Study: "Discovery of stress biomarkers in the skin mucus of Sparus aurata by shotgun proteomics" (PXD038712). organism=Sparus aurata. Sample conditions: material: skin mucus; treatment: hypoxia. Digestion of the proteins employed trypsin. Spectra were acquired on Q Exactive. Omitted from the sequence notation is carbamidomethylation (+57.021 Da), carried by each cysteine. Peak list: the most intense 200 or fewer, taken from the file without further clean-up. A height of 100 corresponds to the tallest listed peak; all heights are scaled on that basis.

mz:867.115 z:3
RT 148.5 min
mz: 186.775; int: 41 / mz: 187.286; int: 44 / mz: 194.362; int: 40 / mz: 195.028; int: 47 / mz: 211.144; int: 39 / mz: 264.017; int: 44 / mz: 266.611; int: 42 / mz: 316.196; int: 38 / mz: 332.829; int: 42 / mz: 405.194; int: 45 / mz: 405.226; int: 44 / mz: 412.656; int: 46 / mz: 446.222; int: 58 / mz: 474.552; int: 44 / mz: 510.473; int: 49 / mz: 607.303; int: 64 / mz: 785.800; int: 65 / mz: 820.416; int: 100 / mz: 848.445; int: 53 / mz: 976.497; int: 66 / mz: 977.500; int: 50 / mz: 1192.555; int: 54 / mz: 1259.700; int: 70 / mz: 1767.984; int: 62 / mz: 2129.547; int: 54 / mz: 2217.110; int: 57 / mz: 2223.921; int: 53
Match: TTLDYPSTVQYAGLIQQLVMMAR
Posterior probability: 0.60
Observed mass: 2598.323 Da
What each peak is: 607.303 [y(5)]; 848.445 [y(7)]; 976.497 [y(8)]; 977.500 [y(8) iso1]; 1259.700 [y(11)]